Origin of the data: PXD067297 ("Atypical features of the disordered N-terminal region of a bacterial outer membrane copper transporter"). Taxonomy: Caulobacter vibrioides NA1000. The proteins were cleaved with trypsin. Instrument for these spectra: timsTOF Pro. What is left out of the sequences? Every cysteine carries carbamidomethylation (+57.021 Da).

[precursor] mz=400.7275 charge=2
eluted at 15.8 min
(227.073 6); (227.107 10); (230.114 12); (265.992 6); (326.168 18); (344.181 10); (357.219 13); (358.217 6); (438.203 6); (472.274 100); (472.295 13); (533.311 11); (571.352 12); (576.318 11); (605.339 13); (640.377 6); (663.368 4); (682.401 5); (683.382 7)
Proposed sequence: TQVPEVK
Posterior probability: 0.85
Mods: none
Theoretical neutral mass: 799.4440 Da
Precursor error: -4.4 ppm
Intensity explained: 58%
Bond coverage: 2 of 6
Source protein: Transcription-repair-coupling factor (mfd, A0A0H3C9F5)
Species: Caulobacter vibrioides
Observed mass: 799.440 Da
Order taken from the database: T1-Q2, P4-K7
What each peak is: 230.114: b2 | 326.168: int VPE | 357.219: y3-18 | 472.274: y4 | 571.352: y5